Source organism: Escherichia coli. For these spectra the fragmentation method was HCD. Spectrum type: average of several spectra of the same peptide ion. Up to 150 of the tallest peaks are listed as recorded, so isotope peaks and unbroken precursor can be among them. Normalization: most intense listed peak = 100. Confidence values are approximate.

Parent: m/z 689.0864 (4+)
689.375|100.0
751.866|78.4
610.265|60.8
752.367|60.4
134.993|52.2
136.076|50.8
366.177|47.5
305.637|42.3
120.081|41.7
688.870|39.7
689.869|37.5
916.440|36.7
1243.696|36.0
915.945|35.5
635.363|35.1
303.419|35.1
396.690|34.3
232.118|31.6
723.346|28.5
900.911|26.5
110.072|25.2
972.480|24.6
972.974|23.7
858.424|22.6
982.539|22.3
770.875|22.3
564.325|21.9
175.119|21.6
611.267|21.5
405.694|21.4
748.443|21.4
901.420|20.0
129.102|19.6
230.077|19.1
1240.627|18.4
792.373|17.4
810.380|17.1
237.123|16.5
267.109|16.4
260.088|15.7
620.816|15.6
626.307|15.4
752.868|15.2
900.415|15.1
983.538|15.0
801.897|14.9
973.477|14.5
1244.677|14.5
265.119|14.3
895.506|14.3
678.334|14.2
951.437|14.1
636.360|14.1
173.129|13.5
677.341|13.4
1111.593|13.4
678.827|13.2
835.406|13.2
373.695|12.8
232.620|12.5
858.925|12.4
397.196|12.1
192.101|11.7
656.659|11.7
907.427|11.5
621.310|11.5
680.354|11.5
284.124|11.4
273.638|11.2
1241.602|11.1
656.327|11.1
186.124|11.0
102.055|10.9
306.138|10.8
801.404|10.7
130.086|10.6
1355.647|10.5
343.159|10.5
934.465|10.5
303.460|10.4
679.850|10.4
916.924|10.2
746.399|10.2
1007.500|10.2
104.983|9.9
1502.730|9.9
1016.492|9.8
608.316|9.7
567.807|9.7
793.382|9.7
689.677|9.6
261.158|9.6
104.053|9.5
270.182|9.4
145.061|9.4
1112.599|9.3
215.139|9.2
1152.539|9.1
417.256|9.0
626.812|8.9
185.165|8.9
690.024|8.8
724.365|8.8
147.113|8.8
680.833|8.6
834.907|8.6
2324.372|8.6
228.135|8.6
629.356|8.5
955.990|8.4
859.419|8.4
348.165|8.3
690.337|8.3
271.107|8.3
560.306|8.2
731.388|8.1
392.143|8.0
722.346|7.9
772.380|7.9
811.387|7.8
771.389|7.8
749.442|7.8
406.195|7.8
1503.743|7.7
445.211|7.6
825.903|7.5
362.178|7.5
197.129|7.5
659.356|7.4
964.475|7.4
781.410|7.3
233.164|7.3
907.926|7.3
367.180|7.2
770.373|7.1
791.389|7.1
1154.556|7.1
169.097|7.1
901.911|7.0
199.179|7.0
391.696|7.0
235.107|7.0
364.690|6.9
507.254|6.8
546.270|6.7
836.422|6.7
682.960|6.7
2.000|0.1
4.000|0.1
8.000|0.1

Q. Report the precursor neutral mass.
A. It comes to 2752.316 Da, via (m/z − 1.00728) × 4.

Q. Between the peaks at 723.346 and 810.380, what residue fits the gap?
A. Gap: 87.034 | Match: serine (S) | Residue mass: 87.032

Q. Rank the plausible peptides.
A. HEVPM[Oxidation]LSLDNVFDEESFLAFNKR
Estimated probability: 0.99
Lower-ranked matches: none

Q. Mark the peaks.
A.
y12(2+) 751.866
b5 610.265
y12(2+) 13C 752.367
b3 366.177
b5(2+) 305.637
imm(F) 120.081
y15(2+) 13C 916.440
y15(2+) 915.945
y5 635.363
b7-H2O(2+) 396.690
b4(2+) 232.118
b6 723.346
imm(H) 110.072
y16(2+) 972.480
y16(2+) 13C 972.974
y14(2+) 858.424
y8 982.539
y4 564.325
y1 175.119
b5 13C 611.267
b7(2+) 405.694
y6 748.443
internal DN 230.077
y10 1240.627
b7-H2O 792.373
b7 810.380
b2 267.109
y10(2+) 620.816
b11(2+) 626.307
y12(2+) 13C2 752.868
y8 13C 983.538
y13(2+) 13C 801.897
y16(2+) 13C2 973.477
y7 895.506
y11(2+) 678.334
y5 13C 636.360
y9 1111.593
y11(2+) 13C 678.827
b4(2+) 13C 232.620
y14(2+) 13C 858.925
b7-H2O(2+) 13C 397.196
y15-NH3(2+) 907.427
y10(2+) 13C 621.310
imm(E) 102.055
b5(2+) 13C 306.138
y13(2+) 801.404
y11 1355.647
internal LDN 343.159
y12 1502.730
b7-H2O 13C 793.382
internal FL 261.158
imm(M) 104.053
y9 13C 1112.599
b10 1152.539
y3 417.256
b11(2+) 13C 626.812
y14(2+) 13C2 859.419
b3-H2O 348.165
internal FDE 392.143
b7 13C 811.387
y6 13C 749.442
b7(2+) 13C 406.195
y12 13C 1503.743
internal PM[Oxidation]LS 445.211
b6(2+) 362.178
internal VP 197.129
b6-CH4SO 659.356
internal FL-CO 233.164
y15-NH3(2+) 13C 907.926
b3 13C 367.180
internal SF 235.107
b5-CH4SO 546.270

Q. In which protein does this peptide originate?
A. DNA ligase (ligA, P15042), residues 75 to 97.

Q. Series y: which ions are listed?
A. y1, y3, y4, y5, y6, y7, y8, y9, y10, y11, y12, y13, y14, y15 and y16.

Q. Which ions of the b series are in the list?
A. b2, b3, b4, b5, b6, b7, b10 and b11.

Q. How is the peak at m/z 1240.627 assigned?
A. Peak at m/z 1240.627, assigned y10: the last 10 residues (EESFLAFNKR), charge 1+.